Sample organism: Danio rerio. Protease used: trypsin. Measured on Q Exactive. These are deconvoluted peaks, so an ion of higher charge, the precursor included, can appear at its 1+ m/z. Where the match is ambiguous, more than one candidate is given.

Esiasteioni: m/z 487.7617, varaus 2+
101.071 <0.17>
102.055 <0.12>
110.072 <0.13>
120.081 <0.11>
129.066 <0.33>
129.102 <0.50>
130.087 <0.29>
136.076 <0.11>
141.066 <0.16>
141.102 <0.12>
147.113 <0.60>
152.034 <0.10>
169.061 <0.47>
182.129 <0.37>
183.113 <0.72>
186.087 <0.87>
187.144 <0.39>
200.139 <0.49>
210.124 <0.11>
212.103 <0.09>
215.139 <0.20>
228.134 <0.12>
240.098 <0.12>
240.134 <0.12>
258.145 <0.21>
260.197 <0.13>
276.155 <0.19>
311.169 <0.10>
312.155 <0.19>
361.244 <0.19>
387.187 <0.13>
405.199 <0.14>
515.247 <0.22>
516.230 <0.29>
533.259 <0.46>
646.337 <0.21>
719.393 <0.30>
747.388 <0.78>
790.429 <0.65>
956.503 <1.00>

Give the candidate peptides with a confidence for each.
QVTIQEEK
Estimated probability: 99%

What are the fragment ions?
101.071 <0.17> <a1>
102.055 <0.12> <E immonium>
110.072 <0.13> <n/a>
120.081 <0.11> <n/a>
129.066 <0.33> <n/a>
129.102 <0.50> <y1-H2O>
130.087 <0.29> <y1-NH3>
136.076 <0.11> <n/a>
141.066 <0.16> <n/a>
141.102 <0.12> <n/a>
147.113 <0.60> <y1>
152.034 <0.10> <n/a>
169.061 <0.47> <n/a>
182.129 <0.37> <n/a>
183.113 <0.72> <n/a>
186.087 <0.87> <n/a>
187.144 <0.39> <n/a>
200.139 <0.49> <a2>
210.124 <0.11> <b2-H2O>
212.103 <0.09> <n/a>
215.139 <0.20> <n/a>
228.134 <0.12> <b2>
240.098 <0.12> <n/a>
240.134 <0.12> <n/a>
258.145 <0.21> <y2-H2O>
260.197 <0.13> <n/a>
276.155 <0.19> <y2>
311.169 <0.10> <b3-H2O>
312.155 <0.19> <b3-NH3>
361.244 <0.19> <n/a>
387.187 <0.13> <y3-H2O>
405.199 <0.14> <y3>
515.247 <0.22> <y4-H2O>
516.230 <0.29> <y4-NH3>
533.259 <0.46> <y4>
646.337 <0.21> <y5>
719.393 <0.30> <n/a>
747.388 <0.78> <y6>
790.429 <0.65> <n/a>
956.503 <1.00> <n/a>